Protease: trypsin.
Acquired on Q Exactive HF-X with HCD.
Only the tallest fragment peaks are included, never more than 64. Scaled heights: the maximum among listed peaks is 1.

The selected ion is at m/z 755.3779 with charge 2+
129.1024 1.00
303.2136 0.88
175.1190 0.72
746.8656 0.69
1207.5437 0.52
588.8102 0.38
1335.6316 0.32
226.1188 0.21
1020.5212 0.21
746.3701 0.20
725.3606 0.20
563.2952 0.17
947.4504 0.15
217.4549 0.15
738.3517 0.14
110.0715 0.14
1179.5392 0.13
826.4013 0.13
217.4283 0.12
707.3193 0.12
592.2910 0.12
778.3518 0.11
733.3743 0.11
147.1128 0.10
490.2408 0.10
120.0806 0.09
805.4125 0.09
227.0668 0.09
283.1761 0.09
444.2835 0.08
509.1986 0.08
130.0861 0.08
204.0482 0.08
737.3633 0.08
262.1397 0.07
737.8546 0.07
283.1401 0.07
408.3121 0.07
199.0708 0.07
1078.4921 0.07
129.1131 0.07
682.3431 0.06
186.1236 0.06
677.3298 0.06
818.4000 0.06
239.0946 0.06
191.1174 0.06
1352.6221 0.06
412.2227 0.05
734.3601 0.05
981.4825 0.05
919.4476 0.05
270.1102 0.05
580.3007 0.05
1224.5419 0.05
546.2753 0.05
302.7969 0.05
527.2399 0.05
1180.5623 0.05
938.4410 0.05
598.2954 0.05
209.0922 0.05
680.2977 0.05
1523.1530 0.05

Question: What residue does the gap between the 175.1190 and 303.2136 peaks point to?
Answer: The observed gap, 128.0946, agrees with the residue mass of lysine (K), 128.0950.

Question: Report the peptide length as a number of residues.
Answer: Number of residues: 12.

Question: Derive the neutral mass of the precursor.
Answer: 1508.741 Da, obtained as 2 × (m/z − 1.00728).

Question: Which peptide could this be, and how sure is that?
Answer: FADRSQLEMEKR - 0.99

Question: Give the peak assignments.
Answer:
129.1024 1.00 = none
303.2136 0.88 = y2
175.1190 0.72 = y1
746.8656 0.69 = precursor-NH3(2+)
1207.5437 0.52 = b10
588.8102 0.38 = y9(2+)
1335.6316 0.32 = b11
226.1188 0.21 = none
1020.5212 0.21 = y8
746.3701 0.20 = precursor-H2O(2+)
725.3606 0.20 = none
563.2952 0.17 = y4
947.4504 0.15 = b8
217.4549 0.15 = none
738.3517 0.14 = none
110.0715 0.14 = none
1179.5392 0.13 = a10
826.4013 0.13 = none
217.4283 0.12 = none
707.3193 0.12 = none
592.2910 0.12 = none
778.3518 0.11 = none
733.3743 0.11 = none
147.1128 0.10 = none
490.2408 0.10 = b4
120.0806 0.09 = imm(F)
805.4125 0.09 = y6
227.0668 0.09 = none
283.1761 0.09 = none
444.2835 0.08 = none
509.1986 0.08 = none
130.0861 0.08 = none
204.0482 0.08 = none
737.3633 0.08 = none
262.1397 0.07 = none
737.8546 0.07 = none
283.1401 0.07 = none
408.3121 0.07 = none
199.0708 0.07 = none
1078.4921 0.07 = b9
129.1131 0.07 = imm(R)
682.3431 0.06 = none
186.1236 0.06 = none
677.3298 0.06 = none
818.4000 0.06 = b7
239.0946 0.06 = none
191.1174 0.06 = a2
1352.6221 0.06 = none
412.2227 0.05 = none
734.3601 0.05 = none
981.4825 0.05 = none
919.4476 0.05 = none
270.1102 0.05 = none
580.3007 0.05 = y9-NH3(2+)
1224.5419 0.05 = none
546.2753 0.05 = y4-NH3
302.7969 0.05 = none
527.2399 0.05 = none
1180.5623 0.05 = none
938.4410 0.05 = none
598.2954 0.05 = none
209.0922 0.05 = none
680.2977 0.05 = none
1523.1530 0.05 = none

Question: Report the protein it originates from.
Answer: Protein phosphatase 1 regulatory subunit 12A (Ppp1r12a, Q9DBR7), residues 973 to 984.

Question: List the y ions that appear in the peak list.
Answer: y1, y2, y4, y6, y8 and y9.

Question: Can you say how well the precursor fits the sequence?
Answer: The calculated m/z equals 755.3776; accordingly, the error equals +0.5 ppm.